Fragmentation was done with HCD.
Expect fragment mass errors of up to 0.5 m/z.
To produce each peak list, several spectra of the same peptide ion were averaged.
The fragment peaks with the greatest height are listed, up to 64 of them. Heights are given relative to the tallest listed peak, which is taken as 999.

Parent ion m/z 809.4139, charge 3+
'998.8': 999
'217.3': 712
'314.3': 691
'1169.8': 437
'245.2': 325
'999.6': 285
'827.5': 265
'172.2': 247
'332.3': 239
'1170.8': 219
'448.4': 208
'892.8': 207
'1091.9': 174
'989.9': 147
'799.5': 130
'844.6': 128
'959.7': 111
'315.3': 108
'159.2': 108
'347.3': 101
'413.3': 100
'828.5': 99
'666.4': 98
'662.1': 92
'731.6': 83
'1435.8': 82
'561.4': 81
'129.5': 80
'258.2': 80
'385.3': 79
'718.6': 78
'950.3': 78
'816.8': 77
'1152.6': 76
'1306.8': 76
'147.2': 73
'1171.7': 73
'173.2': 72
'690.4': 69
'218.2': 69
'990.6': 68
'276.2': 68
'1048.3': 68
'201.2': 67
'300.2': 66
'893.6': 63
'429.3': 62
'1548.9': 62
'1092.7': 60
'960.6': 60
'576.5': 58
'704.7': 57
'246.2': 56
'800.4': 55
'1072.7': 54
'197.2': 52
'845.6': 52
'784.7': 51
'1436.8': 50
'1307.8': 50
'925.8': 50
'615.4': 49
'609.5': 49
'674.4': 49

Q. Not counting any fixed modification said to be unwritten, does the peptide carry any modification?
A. No, there is none to report.

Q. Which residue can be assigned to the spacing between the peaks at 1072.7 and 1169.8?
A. A residue mass of 97.1, that of proline (P), matches the observed gap of 97.1.

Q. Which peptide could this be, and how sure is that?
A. MLSVPDSEFNHPIDLGLITAEK, 99%

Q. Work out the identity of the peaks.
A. y(1)+ 147.2 | a(2)+ 217.3 | b(2)+ 245.2 | y(2)-H2O+ 258.2 | y(2)+ 276.2 | b(3)-H2O+ 314.3 | b(3)+ 332.3 | y(3)+ 347.3 | b(4)-H2O+ 413.3 | y(4)+ 448.4 | y(5)+ 561.4 | y(11)-H2O++ 576.5 | a(6)+ 615.4 | y(18)+++ 666.4 | y(6)+ 674.4 | y(7)+ 731.6 | y(14)++ 784.7 | y(8)+ 844.6 | y(8)+ iso1 845.6 | y(16)++ 892.8 | y(17)++ 950.3 | y(9)+ 959.7 | y(9)+ iso1 960.6 | b(18)++ or y(18)-H2O++ 989.9 | y(18)++ 998.8 | y(19)++ 1048.3 | y(10)+ 1072.7 | y(20)++ 1091.9 | y(11)+ 1169.8 | y(11)+ iso1 1170.8 | y(12)+ 1306.8 | y(12)+ iso1 1307.8